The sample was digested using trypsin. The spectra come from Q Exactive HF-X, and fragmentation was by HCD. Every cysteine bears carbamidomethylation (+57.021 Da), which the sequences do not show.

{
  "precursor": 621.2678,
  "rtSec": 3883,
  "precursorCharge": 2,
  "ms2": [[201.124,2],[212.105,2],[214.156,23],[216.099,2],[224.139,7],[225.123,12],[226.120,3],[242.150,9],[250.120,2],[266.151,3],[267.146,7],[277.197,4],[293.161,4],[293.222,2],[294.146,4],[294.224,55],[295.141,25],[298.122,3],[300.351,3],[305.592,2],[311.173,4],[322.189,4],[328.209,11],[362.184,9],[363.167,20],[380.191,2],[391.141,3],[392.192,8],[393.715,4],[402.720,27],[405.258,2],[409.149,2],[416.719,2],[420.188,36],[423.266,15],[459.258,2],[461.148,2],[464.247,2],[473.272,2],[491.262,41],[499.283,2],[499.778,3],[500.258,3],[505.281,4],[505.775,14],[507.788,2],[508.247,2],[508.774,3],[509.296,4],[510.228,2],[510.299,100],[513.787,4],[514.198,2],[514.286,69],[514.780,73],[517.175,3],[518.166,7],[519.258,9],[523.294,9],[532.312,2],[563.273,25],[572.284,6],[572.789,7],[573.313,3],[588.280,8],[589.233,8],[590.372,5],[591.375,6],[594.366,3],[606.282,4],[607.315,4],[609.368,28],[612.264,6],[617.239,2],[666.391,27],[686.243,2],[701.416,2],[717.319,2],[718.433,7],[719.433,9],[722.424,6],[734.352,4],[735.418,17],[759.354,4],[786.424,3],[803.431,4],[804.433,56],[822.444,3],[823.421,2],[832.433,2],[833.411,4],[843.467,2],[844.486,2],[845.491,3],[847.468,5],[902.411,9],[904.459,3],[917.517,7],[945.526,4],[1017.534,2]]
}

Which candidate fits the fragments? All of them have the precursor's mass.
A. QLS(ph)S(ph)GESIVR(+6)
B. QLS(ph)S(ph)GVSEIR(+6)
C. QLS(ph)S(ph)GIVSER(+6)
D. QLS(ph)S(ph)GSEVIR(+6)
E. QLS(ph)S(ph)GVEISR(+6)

B, peptide QLS(ph)S(ph)GVSEIR(+6). Tally of matched b and y ions: 4 for A, 7 for B, 4 for C, 5 for D and 5 for E.

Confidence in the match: very strong
Fragment matches:
a2 214.156
b2-H2O 224.139
b2-NH3 225.123
b2 242.150
y2-NH3 277.197
y2 294.224
b3-H3PO4 311.173
b3-H2O 391.141
y3-H2O 405.258
b3 409.149
y3 423.266
y9-H3PO4 2+ 508.247
y4 510.299
prec-H3PO4 2+ 572.284
prec-H3PO4 2+ M+1 572.789
y5 609.368
prec-H2O 2+ 612.264
y6 666.391
y7-H3PO4 735.418
y8-H3PO4 902.411